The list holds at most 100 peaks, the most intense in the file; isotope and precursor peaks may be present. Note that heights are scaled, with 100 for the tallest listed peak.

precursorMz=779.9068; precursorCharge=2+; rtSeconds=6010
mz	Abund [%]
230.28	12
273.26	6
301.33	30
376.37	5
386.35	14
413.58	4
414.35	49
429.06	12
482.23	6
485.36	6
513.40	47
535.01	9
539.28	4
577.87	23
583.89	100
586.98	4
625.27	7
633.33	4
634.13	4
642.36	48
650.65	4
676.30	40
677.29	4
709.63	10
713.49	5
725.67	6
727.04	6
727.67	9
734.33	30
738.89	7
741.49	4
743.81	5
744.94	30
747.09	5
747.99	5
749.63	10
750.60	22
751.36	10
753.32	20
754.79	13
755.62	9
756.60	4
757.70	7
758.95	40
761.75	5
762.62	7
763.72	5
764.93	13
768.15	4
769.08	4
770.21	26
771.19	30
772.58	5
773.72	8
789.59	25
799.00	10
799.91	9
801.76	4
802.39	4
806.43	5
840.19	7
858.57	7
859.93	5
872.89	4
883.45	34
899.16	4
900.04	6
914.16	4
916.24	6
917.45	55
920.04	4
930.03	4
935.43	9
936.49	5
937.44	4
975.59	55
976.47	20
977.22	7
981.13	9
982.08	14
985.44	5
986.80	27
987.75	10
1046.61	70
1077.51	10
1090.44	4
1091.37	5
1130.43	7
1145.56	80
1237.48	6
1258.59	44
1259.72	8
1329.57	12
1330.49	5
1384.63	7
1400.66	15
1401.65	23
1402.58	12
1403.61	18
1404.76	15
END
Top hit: (tmt)-AIVYLQC(cam)C(cam)FR (0.99)
PTMs: a TMT 6/10/11-plex tag on the N-terminus, carbamidomethylation on C7 and carbamidomethylation on C8
Molecular formula: C67[13C]4H112N17[15N]O17S2
Precursor error: -0.5 ppm
Matched intensity: 44%
Bonds covered: 8 of 9
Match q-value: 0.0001
Source protein: Unconventional myosin-Va (Myo5a, Q99104)
Protein positions: 888-897
Order not shown by the fragments: C8-F9
Identified fragments:
y3 +C(cam)FR	482.23
y4 +C(cam)	642.36
y5 +Q	770.21
y6 +L	883.45
y7 +Y	1046.61
y8 +V	1145.56
y9 +I	1258.59
b1 +(tmt)-A	301.33
b2 +I	414.35
b3 +V	513.40
b4 +Y	676.30
b5 +L	789.59
b6 +Q	917.45
b7 +C(cam)	1077.51
b9 +C(cam)F	1384.63
y4-NH3	625.27
y5-NH3	753.32
a1	273.26
a2	386.35
a3	485.36
p-H2O²⁺	771.19
b4 M+1	677.29
y9 M+1	1259.72

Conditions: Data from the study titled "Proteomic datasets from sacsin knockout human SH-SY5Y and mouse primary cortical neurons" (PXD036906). Organism: Mus musculus. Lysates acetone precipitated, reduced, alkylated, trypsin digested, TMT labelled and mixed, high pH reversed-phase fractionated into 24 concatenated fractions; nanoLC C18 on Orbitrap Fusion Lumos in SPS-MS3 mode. The protein sample was treated with trypsin for digestion. Peptides were fragmented with CID. Fragment m/z values are accurate only to about 0.5.